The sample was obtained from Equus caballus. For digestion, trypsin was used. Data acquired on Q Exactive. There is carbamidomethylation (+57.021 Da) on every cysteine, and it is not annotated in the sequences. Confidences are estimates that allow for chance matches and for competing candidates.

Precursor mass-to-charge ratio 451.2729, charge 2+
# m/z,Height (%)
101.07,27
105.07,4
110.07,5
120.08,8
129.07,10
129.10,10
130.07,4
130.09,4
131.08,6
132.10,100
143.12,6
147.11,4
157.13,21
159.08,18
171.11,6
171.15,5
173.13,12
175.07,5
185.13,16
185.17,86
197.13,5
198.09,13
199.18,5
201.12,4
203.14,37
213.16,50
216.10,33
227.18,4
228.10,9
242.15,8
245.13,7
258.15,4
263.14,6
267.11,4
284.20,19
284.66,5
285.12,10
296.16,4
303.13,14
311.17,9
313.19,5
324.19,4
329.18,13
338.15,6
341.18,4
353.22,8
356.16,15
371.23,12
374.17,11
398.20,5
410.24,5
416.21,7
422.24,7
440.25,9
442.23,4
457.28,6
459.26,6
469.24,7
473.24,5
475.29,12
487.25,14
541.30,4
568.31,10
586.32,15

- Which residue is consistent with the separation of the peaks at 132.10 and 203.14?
  Measured gap 71.04 versus residue mass 71.04: a match to alanine (A).

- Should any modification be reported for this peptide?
  None to report.

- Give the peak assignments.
  132.10: y1
185.17: a2
213.16: b2
203.14: y2
216.10: int(SQ)
101.07: Imm-Q
284.20: b3
159.08: int(AS)
185.13: y2-H2O
586.32: b6
303.13: int(SSQ)
329.18: int(SQL)
198.09: int(SQ-H2O)
371.23: b4
374.17: int(ASSQ)
568.31: b6-H2O
285.12: int(SSQ-H2O)
440.25: b5-H2O
311.17: int(SQL-H2O)
242.15: int(QL)
353.22: b4-H2O
416.21: int(SSQL)
143.12: int(VA-CO)
171.11: int(VA)
131.08: int(AS-CO)
175.07: int(SS)
313.19: int(QLA)
258.15: int(VAS)

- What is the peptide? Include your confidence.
  LVASSQLAL (confidence 99%)

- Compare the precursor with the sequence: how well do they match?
  +3.6 ppm, based on a calculated m/z of 451.2713.

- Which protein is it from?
  Albumin (ALB, P35747), residues 598 to 606.